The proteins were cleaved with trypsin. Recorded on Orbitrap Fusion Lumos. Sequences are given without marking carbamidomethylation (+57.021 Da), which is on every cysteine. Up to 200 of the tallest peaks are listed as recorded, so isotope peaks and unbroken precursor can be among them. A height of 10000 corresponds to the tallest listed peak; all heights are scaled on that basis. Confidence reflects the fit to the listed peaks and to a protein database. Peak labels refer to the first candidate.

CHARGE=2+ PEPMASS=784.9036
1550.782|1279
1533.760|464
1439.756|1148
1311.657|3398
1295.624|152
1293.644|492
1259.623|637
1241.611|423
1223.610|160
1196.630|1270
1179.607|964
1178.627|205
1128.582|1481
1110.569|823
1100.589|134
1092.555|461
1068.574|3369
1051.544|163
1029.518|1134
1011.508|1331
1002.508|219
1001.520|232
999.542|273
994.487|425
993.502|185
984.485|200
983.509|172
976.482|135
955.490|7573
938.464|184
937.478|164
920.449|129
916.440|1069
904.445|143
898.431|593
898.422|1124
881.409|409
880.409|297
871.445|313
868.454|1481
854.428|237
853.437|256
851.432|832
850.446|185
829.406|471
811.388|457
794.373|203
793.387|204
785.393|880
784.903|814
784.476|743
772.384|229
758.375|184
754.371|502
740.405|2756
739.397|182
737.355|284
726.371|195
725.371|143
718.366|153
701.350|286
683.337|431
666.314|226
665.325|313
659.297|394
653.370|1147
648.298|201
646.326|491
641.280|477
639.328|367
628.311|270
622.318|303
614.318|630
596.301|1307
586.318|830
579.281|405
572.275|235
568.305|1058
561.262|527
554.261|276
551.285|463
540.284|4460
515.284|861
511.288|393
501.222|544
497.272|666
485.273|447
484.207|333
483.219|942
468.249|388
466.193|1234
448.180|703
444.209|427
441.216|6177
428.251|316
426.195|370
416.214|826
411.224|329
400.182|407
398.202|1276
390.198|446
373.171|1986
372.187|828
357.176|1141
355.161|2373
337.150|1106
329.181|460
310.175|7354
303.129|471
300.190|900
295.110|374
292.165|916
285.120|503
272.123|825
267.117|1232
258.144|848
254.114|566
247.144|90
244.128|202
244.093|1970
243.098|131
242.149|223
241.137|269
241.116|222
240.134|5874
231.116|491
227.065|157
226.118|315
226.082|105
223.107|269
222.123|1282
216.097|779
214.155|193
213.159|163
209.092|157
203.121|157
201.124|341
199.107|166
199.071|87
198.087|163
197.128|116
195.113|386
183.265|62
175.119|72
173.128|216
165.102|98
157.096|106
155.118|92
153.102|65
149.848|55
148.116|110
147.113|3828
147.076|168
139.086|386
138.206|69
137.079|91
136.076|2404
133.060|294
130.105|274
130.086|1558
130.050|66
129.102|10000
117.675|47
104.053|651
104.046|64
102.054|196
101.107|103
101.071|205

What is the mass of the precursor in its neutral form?
1567.793 Da, which is the difference m/z − 1.00728 multiplied by 2.

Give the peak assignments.
147.113 → y1 +K
310.175 → y2 +Y
441.216 → y3 +M
540.284 → y4 +V
653.370 → y5 +I
740.405 → y6 +S
868.454 → y7 +Q
955.490 → y8 +S
1068.574 → y9 +L
1196.630 → y10 +Q
1311.657 → y11 +D
1439.756 → y12 +K
258.144 → b2 +EK
373.171 → b3 +D
614.318 → b5 +QL
701.350 → b6 +S
829.406 → b7 +Q
916.440 → b8 +S
1029.518 → b9 +I
1128.582 → b10 +V
1259.623 → b11 +M
129.102 → y1-H2O
130.086 → y1-NH3
292.165 → y2-H2O
850.446 → y7-H2O
851.432 → y7-NH3
937.478 → y8-H2O
938.464 → y8-NH3
1051.544 → y9-NH3
1178.627 → y10-H2O
1179.607 → y10-NH3
1293.644 → y11-H2O
240.134 → b2-H2O
241.116 → b2-NH3
355.161 → b3-H2O
483.219 → b4-H2O
484.207 → b4-NH3
596.301 → b5-H2O
683.337 → b6-H2O
811.388 → b7-H2O
898.422 → b8-H2O
1011.508 → b9-H2O
1110.569 → b10-H2O
1241.611 → b11-H2O
102.054 → a1
586.318 → a5
1001.520 → a9
1100.589 → a10
784.903 → precursor++
173.128 → internal LS-CO
198.087 → internal SQ-H2O
201.124 → internal LS
203.121 → internal VM-CO
213.159 → internal IV
214.155 → internal QL-CO
216.097 → internal SQ
231.116 → internal VM
242.149 → internal QL
244.093 → internal DQ
244.128 → internal KD
267.117 → internal MY-CO
285.120 → internal SQS-H2O
295.110 → internal MY
300.190 → internal SIV
303.129 → internal SQS
329.181 → internal QLS
357.176 → internal DQL
372.187 → internal KDQ
416.214 → internal LSQS
428.251 → internal QSIV
444.209 → internal DQLS
485.273 → internal KDQL
101.071 → imm Q
101.107 → imm K
104.053 → imm M
136.076 → imm Y
130.105 → y1-H2O iso1
137.079 → imm Y iso1
148.116 → y1 iso1
241.137 → b2-H2O iso1

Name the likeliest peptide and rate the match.
EKDQLSQSIVMYK
Certainty: secure, 99%

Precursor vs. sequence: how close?
+0.7 ppm, based on a calculated m/z of 784.9031.

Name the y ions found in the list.
y1, y2, y3, y4, y5, y6, y7, y8, y9, y10, y11 and y12.